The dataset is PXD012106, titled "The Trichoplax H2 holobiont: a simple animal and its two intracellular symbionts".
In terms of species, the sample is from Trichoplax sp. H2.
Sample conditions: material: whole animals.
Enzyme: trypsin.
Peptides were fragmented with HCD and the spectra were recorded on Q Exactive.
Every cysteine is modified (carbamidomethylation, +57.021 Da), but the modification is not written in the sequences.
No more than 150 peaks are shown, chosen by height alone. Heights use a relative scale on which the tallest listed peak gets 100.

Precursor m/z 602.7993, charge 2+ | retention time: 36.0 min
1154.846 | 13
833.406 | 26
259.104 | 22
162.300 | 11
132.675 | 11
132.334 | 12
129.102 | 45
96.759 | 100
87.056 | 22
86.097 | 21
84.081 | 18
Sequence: KNECPICRK
Estimated confidence: 0.60
Alternatives: n/a
Neutral mass: 1203.584 Da
Ion assignments: 84.081 immonium K-NH3; 86.097 immonium L/I; 87.056 immonium N; 129.102 y1-H2O; 833.406 y6